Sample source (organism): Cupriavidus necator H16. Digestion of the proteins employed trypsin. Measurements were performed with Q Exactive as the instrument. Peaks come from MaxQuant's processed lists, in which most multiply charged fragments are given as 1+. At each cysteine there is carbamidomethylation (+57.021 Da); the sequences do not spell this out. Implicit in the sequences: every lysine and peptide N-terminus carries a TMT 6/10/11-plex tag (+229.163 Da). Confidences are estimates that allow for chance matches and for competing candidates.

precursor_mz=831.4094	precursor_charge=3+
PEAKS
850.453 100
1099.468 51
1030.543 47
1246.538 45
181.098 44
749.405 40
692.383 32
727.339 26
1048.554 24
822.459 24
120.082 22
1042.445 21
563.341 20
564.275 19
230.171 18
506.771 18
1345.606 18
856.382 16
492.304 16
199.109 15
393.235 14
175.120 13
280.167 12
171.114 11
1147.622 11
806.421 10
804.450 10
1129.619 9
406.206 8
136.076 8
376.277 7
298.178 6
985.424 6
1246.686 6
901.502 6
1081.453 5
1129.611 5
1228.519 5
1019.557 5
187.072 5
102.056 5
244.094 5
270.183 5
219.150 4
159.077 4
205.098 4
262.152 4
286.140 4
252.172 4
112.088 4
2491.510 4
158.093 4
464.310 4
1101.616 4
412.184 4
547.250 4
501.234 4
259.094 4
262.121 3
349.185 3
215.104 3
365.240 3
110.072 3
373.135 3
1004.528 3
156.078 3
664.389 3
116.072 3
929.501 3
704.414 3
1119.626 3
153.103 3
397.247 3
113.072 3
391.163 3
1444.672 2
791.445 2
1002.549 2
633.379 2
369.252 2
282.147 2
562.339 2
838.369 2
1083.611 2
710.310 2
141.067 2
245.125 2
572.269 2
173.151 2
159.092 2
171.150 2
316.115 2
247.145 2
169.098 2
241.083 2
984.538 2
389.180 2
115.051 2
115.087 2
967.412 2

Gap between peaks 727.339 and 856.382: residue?
Observed 129.043, residue mass 129.043, matched to glutamate (E).

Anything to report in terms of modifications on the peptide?
No, none.

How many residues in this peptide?
Residue count: 22.

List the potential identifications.
* YVAEGTPTVVFGGEEYGTGSSR: 99%

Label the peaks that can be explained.
ion	m/z
imm. E	102.06
imm. R-NH3	112.09
int GG	115.05
imm. F	120.08
imm. Y	136.08
int GT-H2O	141.07
y1-NH3	158.09
int GT	159.08
int VA	171.11
y1	175.12
int TP-H2O	181.10
int EG	187.07
int TP	199.11
int FG	205.10
int VF-CO	219.15
whole tag	230.17
int EE-H2O	241.08
int GGE	244.09
y2-NH3	245.13
int VF	247.15
int EE	259.09
int FGG	262.12
y2	262.15
int PTV-H2O	280.17
int PTV	298.18
int GEE	316.12
y3	349.19
a1	365.24
int GGEE	373.14
y4-NH3	389.18
int FGGE	391.16
b1	393.24
int PTVV	397.25
y4	406.21
a2	464.31
b2	492.30
y6-NH3	547.25
b3	563.34
y6	564.28
a4	664.39
b4	692.38
y7-NH3	710.31
y7	727.34
b5	749.41
a6	822.46
y8-H2O	838.37
b6	850.45
y8	856.38
b7-H2O	929.50
y9-H2O	967.41
y9	985.42
b8-H2O	1030.54
y10	1042.45
b8	1048.55
y11-H2O	1081.45
y11	1099.47
a9	1119.63
b9-H2O	1129.61
b9	1147.62
y12-H2O	1228.52
y12	1246.54
b10	1246.69
y13	1345.61
y14	1444.67

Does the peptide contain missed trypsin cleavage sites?
Zero.

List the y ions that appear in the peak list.
y1, y2, y3, y4, y6, y7, y8, y9, y10, y11, y12, y13 and y14.